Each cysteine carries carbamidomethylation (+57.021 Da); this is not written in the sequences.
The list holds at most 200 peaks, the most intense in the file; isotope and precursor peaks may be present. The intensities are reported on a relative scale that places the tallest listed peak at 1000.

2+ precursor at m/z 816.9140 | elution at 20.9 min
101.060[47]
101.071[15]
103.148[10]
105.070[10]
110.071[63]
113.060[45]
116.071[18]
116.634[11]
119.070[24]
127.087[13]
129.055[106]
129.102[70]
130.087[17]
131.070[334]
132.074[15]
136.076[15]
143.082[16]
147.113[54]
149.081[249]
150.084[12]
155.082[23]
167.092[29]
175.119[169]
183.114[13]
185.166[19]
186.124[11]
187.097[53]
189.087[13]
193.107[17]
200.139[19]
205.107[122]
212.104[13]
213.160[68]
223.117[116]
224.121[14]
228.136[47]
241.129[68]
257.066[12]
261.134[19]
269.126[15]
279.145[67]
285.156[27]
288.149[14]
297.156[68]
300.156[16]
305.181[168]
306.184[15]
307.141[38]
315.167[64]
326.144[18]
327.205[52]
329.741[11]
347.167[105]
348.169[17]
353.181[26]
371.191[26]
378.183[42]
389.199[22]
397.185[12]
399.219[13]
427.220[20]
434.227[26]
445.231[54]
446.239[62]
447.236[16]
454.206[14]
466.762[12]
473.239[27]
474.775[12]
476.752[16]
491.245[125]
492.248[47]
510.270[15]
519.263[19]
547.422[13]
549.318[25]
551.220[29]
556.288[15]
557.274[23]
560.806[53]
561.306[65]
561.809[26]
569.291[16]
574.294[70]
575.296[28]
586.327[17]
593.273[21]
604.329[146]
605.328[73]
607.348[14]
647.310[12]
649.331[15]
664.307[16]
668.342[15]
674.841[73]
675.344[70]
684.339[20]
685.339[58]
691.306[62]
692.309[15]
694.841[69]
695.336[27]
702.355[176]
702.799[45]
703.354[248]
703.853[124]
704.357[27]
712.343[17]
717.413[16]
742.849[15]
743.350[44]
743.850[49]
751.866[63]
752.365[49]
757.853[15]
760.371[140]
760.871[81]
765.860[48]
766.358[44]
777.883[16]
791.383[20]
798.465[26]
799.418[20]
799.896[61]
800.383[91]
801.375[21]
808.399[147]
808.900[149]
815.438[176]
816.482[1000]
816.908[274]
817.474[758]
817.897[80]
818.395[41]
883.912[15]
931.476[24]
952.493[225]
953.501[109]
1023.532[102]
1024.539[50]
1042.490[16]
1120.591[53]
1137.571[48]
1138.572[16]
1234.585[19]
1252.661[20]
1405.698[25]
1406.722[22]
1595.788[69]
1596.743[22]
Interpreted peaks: {"101.07": "imm Q", "110.07": "imm H", "175.12": "y1+", "200.14": "a2+", "228.14": "b2+", "269.13": "internal NGP", "285.16": "b3+", "326.14": "internal PNN", "347.17": "y3+", "348.17": "y3+ isotope", "397.19": "internal PNNA", "399.22": "y7-H2O++", "446.24": "y4+", "476.75": "y8++", "556.29": "y5-H2O+", "557.27": "y5-NH3+", "569.29": "y10++", "574.29": "y5+", "575.30": "y5+ isotope", "593.27": "b6-NH3+", "664.31": "b7-NH3+", "674.84": "y12++", "675.34": "y12++ isotope", "684.34": "y6-H2O+", "694.84": "y13-NH3++", "702.36": "y6+", "703.35": "y13++", "703.85": "y13++ isotope", "704.36": "y13++ 2nd isotope", "751.87": "y14-NH3++", "752.37": "y14-NH3++ isotope", "760.37": "y14++", "760.87": "y14++ isotope", "800.38": "b8-H2O+", "808.40": "parent-NH3++", "808.90": "parent-NH3++ isotope", "931.48": "b9+", "952.49": "y8+", "953.50": "y8+ isotope", "1023.53": "y9+", "1024.54": "y9+ isotope", "1137.57": "y10+", "1138.57": "y10+ isotope", "1234.59": "y11-NH3+", "1405.70": "y13+"}
Likeliest peptide: INGPNNAHIQQVGDR (high, 99%)
Modified residues: none
Elemental formula: C67H109N25O23
Intensity explained: 32%
Bond coverage: 11 of 14
Order not shown by the fragments: P4-N5, H8-I9, G13-D14

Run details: The sample comes from Homo sapiens. Sample conditions: run type: fraction series; strain: MHCC97H; material: cells; health: hepatocellular carcinoma; method: Q Exactive, data-dependent LC-MS/MS. Spectra were acquired by HCD fragmentation.